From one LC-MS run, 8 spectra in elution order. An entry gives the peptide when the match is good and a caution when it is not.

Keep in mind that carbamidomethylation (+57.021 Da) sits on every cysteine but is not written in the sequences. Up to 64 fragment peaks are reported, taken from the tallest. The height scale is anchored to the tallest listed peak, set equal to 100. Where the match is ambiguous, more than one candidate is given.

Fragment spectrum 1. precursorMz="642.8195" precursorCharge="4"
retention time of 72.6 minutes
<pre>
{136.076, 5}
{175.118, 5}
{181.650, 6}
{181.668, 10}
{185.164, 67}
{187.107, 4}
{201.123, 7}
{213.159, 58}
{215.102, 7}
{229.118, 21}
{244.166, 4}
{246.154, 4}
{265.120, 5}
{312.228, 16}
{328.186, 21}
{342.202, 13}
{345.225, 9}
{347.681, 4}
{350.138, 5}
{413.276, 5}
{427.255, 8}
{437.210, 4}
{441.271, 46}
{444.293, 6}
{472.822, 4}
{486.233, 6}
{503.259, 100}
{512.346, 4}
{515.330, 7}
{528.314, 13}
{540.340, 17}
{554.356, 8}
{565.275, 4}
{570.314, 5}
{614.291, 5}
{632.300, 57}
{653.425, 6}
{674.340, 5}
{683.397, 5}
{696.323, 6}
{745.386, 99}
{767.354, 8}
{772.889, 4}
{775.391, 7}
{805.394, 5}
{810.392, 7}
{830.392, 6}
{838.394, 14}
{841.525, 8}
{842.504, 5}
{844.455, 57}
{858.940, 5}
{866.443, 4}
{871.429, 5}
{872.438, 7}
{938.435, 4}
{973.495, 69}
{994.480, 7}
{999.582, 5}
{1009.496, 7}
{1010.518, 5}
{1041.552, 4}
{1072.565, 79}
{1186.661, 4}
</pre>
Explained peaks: imm. Y 136.08; y_1 175.12; y_2 246.15; y_3 345.23; y_4 444.29; b_17³⁺ 632.30; y_6 674.34; y_14²⁺ 772.89; y_7 775.39; b_7 810.39; y_15²⁺ 830.39; y_16-NH3²⁺ 871.43; y_9 1009.50
Rank 1: LIHTCGQVDVAEHVAYTDDVVAR
Confidence: probable
Calculated monoisotopic mass: 2567.2438 Da; Species: Mycobacterium tuberculosis; Residues the ladder does not order: L1-Q7, V10-V14, A15-Y16
Apparently also in the isolation window: EYGVAAMMTSAR [z=2] - y_5 565.28; y_7 767.35; y_8 838.39; y_10 994.48

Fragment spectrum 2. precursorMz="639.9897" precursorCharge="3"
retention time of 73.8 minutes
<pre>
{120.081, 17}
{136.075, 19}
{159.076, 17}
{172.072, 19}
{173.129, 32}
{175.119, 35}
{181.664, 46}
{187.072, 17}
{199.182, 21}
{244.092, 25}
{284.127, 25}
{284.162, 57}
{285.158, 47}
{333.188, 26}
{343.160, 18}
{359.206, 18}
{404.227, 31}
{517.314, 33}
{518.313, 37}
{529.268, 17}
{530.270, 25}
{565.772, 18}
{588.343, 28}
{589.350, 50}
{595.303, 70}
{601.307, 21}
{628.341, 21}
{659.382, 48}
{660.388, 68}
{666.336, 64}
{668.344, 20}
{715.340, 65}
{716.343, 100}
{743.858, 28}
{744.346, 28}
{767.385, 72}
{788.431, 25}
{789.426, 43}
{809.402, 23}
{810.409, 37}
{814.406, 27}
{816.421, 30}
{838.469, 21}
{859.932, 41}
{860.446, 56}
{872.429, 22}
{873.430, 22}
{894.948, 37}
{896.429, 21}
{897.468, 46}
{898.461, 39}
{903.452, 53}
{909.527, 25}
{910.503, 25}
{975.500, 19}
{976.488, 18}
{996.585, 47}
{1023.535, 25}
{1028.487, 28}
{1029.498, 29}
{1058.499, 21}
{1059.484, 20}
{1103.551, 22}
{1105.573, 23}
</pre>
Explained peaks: y_1 175.12; b_3-H2O 284.16; y_3 359.21; y_6 668.34; y_8 810.41; b_17²⁺ 872.43; b_8-NH3 873.43; y_9 897.47; y_10 1028.49; y_10 13C 1029.50
Rank 1: STLLQTM[Oxidation]VMSAAATHSPR
Confidence: favoured
Runners-up: STLLQTMVM[Oxidation]SAAATHSPR, outside chance
Species: Mycobacterium tuberculosis
Apparently also in the isolation window: RTEAAADVGADAEAAIAASR [z=3] - y_3 333.19; y_4 404.23; y_6 588.34; y_7 659.38; b_7 715.34; y_8 788.43; b_8 814.41

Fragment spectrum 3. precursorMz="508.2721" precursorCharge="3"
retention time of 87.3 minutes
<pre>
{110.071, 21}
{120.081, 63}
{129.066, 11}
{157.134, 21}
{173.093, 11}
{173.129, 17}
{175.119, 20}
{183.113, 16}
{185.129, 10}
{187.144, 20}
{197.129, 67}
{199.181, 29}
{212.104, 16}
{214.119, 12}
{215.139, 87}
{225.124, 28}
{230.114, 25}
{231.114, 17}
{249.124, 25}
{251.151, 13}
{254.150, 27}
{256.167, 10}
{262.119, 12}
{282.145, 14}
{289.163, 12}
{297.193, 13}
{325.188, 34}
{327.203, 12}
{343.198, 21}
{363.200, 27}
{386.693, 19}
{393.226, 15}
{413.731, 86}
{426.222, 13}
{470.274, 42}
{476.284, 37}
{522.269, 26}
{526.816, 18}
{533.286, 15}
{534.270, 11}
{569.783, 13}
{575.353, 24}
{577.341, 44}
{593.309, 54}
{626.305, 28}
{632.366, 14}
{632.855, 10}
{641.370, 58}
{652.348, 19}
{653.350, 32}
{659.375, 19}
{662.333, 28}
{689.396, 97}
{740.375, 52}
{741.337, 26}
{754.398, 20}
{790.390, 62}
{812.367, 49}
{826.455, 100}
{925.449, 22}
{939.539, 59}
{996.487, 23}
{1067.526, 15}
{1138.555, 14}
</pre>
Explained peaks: imm. H 110.07; a_2 173.13; y_1 175.12; b_2-H2O 183.11; b_3-H2O 254.15; y_2 289.16; y_3 426.22; y_10²⁺ 534.27; y_11²⁺ 569.78; y_5 626.31; y_6 741.34; y_7 812.37; y_8 925.45; y_9 996.49; y_10 1067.53; y_11 1138.56
Rank 1: LSAIAAALADAEHNR
Confidence: secure
Calculated monoisotopic mass: 1521.7900 Da; Species: Mycobacterium tuberculosis; Residues the ladder does not order: L1-I4, A11-E12
Apparently also in the isolation window: EIGATIIHNVITSR [z=3] - y_3 363.20; y_4 476.28; y_5 575.35; y_6 689.40; y_7 826.46; y_8 939.54

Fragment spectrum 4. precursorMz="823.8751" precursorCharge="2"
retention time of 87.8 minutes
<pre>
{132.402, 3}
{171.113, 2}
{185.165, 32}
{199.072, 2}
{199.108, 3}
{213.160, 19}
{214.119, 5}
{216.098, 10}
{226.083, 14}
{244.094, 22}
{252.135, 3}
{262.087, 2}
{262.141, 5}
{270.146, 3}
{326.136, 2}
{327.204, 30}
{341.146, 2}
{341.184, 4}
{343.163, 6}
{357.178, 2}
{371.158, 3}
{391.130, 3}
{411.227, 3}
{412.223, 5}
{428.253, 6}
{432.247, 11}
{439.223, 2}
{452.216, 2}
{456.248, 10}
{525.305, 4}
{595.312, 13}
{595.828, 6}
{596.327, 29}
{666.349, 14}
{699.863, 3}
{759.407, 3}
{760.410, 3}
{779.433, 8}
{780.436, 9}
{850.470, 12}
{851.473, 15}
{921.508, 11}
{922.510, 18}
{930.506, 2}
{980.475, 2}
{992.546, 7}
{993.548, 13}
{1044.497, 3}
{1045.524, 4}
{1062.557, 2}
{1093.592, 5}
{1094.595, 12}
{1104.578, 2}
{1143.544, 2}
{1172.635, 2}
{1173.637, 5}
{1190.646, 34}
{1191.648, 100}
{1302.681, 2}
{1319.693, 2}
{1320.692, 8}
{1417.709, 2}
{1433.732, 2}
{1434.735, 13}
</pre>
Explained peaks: b_2 262.09; b_3 391.13; y_8-CH4SO 980.48; y_9 1143.54
Rank 1: M[Oxidation]NELVDTTEM[Oxidation]YLR
Confidence: probable
Calculated monoisotopic mass: 1645.7328 Da; Species: Mycobacterium tuberculosis; Residues the ladder does not order: M1-N2, V5-R13
Apparently also in the isolation window: IVNEPTAAALAYGLDK [z=2] - b_2 213.16; y_2 262.14; b_3 327.20; y_4 432.25; b_4 456.25; y_5 595.31; y_6 666.35; y_7 779.43; y_8 850.47; y_9 921.51; y_10 992.55; y_11 1093.59; y_12 1190.65; y_13 1319.69; y_14 1433.73

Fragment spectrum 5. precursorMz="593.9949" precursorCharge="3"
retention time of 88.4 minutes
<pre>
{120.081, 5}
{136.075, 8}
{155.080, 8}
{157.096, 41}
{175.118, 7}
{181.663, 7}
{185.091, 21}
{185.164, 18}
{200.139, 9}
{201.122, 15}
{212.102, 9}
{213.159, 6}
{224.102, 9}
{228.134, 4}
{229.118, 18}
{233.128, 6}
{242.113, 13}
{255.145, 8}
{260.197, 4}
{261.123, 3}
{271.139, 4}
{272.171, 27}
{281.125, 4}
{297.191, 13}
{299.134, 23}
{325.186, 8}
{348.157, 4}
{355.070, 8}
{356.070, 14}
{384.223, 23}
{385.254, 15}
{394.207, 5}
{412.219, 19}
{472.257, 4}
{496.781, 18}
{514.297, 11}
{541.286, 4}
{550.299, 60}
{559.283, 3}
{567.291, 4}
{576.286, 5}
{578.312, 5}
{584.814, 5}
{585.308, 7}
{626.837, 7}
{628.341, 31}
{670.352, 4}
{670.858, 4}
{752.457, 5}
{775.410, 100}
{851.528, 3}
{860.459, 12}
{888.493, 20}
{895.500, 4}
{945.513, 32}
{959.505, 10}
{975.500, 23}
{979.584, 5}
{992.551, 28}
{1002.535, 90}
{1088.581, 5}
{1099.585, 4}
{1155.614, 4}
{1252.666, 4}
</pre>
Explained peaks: imm. Y 136.08; a_2 201.12; b_2 229.12; y_2 260.20; y_9²⁺ 496.78; y_10²⁺ 578.31; y_11²⁺ 626.84; y_12²⁺ 670.35; y_12²⁺ 13C 670.86; y_8 895.50; y_9 992.55; y_10 1155.61; y_11 1252.67
Rank 1: VEIVSPYPADLQHALK
Confidence: probable
Calculated monoisotopic mass: 1778.9567 Da; Species: Mycobacterium tuberculosis; Residues the ladder does not order: V1-E2, I3-V4, A9-A14, L15-K16
Apparently also in the isolation window: SPGGIFNELPR [z=2] - y_1 175.12; b_2 185.09; b_3 242.11; y_2 272.17; b_4 299.13; y_3 385.25; b_5 412.22; y_4 514.30; b_6 559.28; y_5 628.34; y_6 775.41; y_7 888.49; y_8 945.51; y_9 1002.54; y_10 1099.59

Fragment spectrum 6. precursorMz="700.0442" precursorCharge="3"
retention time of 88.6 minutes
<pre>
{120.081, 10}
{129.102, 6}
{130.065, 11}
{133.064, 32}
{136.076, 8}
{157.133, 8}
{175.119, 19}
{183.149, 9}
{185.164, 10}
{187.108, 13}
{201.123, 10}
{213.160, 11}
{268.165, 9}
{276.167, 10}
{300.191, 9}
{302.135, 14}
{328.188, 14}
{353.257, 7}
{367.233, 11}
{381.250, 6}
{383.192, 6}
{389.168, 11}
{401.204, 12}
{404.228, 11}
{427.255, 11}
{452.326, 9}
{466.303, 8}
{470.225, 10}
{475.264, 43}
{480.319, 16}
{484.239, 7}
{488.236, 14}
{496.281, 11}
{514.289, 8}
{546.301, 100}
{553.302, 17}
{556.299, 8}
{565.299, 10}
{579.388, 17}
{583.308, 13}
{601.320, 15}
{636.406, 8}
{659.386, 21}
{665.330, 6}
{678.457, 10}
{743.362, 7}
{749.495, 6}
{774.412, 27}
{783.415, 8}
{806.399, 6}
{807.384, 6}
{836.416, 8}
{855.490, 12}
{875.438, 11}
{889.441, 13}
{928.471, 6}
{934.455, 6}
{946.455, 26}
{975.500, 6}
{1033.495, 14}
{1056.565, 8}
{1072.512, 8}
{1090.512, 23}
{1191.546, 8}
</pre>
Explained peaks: y_1 175.12; int LV-CO 185.16; int LV 213.16; b_3 268.17; y_2 276.17; a_4 353.26; int GPLV 367.23; b_4 381.25; y_3 404.23; a_5 452.33; y_4 475.26; b_5 480.32; y_5 546.30; b_6 579.39; y_6 659.39; b_7 678.46; b_8 749.50; y_7 774.41; y_8 889.44; y_9 946.46; y_10 1033.50; y_11-H2O 1072.51; y_11 1090.51
Rank 1: IGPLVVVAGTTGSGDDIAAQTR
Confidence: secure
Calculated monoisotopic mass: 2097.1066 Da; Species: Mycobacterium tuberculosis; Residues the ladder does not order: I1-P3, G9-T11

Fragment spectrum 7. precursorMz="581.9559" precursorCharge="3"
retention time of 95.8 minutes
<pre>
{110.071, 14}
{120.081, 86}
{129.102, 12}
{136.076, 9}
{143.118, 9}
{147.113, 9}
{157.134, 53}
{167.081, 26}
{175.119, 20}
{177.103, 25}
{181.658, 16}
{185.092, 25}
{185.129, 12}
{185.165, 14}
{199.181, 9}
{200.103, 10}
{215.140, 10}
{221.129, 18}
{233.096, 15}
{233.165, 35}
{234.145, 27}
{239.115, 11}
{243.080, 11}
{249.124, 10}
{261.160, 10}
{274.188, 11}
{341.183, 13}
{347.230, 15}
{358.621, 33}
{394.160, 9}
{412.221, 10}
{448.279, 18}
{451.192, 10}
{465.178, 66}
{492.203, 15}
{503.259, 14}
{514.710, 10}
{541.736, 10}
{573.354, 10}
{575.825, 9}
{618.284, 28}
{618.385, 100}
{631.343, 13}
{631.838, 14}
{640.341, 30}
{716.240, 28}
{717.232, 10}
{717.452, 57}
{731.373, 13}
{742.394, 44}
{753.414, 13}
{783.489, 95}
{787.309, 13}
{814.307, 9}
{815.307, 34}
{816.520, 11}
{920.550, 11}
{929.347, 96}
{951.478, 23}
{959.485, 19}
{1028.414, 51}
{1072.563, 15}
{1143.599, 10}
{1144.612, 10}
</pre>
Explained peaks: imm. H 110.07; imm. F 120.08; y_1 175.12; a_2 233.10; b_2-H2O 243.08; y_2 274.19; b_4 465.18; y_4 573.35; y_9²⁺ 575.83; y_10-H2O²⁺ 631.34; y_10-NH3²⁺ 631.84; y_10²⁺ 640.34; y_12²⁺ 742.39; y_6 783.49; y_7 920.55
Rank 1: EMGFEETHPLWIVR
Confidence: secure
Calculated monoisotopic mass: 1742.8450 Da; Species: Mycobacterium tuberculosis; Residues the ladder does not order: E1-M2, G3-F4, E6-T7, P9-L10, W11-I12
Apparently also in the isolation window: FLPDKAIDLIDEAGAR [z=3] - b_2 261.16; y_5 503.26; y_6 618.28; y_7 731.37; y_9 959.49; y_10 1072.56; y_11 1143.60

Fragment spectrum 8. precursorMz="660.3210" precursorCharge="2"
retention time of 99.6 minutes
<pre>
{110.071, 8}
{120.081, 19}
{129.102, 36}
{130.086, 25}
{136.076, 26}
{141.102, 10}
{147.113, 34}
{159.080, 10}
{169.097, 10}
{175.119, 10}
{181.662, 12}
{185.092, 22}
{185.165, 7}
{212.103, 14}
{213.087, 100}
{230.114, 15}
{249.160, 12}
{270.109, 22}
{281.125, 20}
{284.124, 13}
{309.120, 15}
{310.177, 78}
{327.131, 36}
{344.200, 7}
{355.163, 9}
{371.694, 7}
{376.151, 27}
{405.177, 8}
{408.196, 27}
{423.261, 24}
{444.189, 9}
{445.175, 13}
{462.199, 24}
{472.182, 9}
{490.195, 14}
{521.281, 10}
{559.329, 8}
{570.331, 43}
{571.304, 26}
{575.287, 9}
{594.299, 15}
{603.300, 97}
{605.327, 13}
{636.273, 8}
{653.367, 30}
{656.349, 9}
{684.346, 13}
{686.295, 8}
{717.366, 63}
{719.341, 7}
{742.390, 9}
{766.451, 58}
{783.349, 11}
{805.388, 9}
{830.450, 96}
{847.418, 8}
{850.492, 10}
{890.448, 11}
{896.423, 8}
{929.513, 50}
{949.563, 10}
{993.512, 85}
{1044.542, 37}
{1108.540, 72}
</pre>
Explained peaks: imm. F 120.08; y_1-H2O 129.10; y_1-NH3 130.09; imm. Y 136.08; y_1 147.11; int PD-CO 185.09; b_3 212.10; int PD 213.09; int GPD 270.11; b_4-H2O 309.12; y_2 310.18; b_4 327.13; int PDY 376.15; int LM[Oxidation]F 408.20; y_3 423.26; a_5 462.20; b_5-H2O 472.18; b_5 490.20; int LM[Oxidation]FL 521.28; y_4 570.33; y_9-CH4SO²⁺ 571.30; y_9-H2O²⁺ 594.30; y_9²⁺ 603.30; int PDYLM[Oxidation] 636.27; y_5-CH4SO 653.37; y_5 717.37; y_6-CH4SO 766.45; y_6 830.45; y_7-CH4SO 929.51; y_7 993.51; y_8-CH4SO 1044.54; y_8 1108.54
Rank 1: GGPDYLM[Oxidation]FLYK
Confidence: secure
Calculated monoisotopic mass: 1318.6268 Da; Species: Mycobacterium tuberculosis; Residues the ladder does not order: none

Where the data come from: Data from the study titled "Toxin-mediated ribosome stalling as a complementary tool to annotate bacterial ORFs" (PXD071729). In terms of species, the sample is from Mycobacterium tuberculosis H37Rv. The enzyme used for digestion was trypsin. The data come from Orbitrap Eclipse.